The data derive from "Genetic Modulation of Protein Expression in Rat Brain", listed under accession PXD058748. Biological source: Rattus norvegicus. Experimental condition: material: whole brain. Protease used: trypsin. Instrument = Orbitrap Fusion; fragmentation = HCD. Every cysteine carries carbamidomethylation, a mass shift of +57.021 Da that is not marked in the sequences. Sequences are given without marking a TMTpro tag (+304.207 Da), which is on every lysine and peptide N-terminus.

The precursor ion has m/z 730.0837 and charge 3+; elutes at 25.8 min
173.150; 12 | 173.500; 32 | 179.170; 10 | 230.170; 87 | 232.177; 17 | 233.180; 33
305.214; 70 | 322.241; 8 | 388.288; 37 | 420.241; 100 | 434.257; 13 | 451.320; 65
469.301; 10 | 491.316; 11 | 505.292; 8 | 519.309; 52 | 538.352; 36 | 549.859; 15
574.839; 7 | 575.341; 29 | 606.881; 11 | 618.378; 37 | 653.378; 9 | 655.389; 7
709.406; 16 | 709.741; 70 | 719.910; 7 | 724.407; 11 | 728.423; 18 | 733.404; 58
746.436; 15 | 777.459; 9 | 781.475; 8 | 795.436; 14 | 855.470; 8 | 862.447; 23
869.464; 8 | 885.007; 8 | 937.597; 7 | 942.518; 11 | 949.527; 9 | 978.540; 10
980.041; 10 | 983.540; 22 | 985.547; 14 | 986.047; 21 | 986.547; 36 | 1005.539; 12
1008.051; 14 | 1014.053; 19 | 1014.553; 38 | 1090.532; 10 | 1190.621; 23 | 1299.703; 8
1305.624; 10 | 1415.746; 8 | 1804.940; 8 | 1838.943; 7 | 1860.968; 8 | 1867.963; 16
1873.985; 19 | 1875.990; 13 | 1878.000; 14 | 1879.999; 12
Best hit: DVVDENNTNKK
Match confidence: high
Mods: only the fixed ones; Chemical formula: C75[13C]21H161N19[15N]6O31; Calculated monoisotopic mass: 2187.2317 Da; Intensity explained: 38%; Backbone bonds with an ion: 9 of 10; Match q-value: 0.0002; From protein: Neurofibromin (Nf1, P97526); Species: Rattus norvegicus
Ions assigned: [(305.21, "cleaved tag"), (420.24, "b1"), (451.32, "y1"), (491.32, "a2"), (519.31, "b2"), (549.86, "y4 2+"), (606.88, "y5 2+"), (618.38, "b3"), (655.39, "y6-NH3 2+"), (719.91, "y7-NH3 2+"), (724.41, "prec-NH3 3+"), (728.42, "y7 2+"), (733.40, "b4"), (862.45, "b5"), (869.46, "b10 2+"), (885.01, "y10 2+"), (1090.53, "b7"), (1305.62, "b9")]